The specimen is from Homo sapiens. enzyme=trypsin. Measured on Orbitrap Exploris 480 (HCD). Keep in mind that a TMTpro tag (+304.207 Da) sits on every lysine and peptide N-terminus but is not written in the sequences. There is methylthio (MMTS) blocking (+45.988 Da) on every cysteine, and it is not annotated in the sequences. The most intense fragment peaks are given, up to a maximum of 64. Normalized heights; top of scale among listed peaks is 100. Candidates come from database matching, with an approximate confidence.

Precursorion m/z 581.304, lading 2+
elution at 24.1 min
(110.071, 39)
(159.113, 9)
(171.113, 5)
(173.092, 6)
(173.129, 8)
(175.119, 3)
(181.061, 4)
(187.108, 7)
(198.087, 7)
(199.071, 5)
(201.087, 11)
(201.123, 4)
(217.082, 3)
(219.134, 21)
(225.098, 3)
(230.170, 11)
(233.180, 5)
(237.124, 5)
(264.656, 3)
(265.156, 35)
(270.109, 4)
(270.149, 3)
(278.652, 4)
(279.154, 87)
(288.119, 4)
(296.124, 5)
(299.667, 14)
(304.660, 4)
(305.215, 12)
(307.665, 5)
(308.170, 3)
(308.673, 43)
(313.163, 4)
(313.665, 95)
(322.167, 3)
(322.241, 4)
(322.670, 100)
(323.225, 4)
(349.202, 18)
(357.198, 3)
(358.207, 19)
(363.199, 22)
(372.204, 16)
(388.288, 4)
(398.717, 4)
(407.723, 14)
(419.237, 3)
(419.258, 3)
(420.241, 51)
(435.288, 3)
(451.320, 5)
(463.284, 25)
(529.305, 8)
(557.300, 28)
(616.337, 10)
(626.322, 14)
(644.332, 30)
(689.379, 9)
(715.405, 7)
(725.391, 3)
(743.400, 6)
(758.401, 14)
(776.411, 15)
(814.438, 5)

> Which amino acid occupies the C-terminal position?
L/I (leucine or isoleucine).

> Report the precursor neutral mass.
Neutral mass = 2 × (m/z − 1.00728) = 1160.593 Da.

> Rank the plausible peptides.
  DHSVAESL: almost certain, 98%

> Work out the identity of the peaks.
110.071 immonium H; 201.123 y2-H2O+; 219.134 y2+; 270.109 internal AES-H2O; 288.119 internal AES; 305.215 whole tag; 363.199 b4-H2O++; 372.204 b4++; 398.717 b5-H2O++; 407.723 b5++; 420.241 b1+; 529.305 a2+; 557.300 b2+; 616.337 a3+; 626.322 b3-H2O+; 644.332 b3+; 715.405 a4+; 725.391 b4-H2O+; 743.400 b4+; 814.438 b5+

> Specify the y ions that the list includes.
y2.

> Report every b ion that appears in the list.
b1, b2, b3, b4 and b5.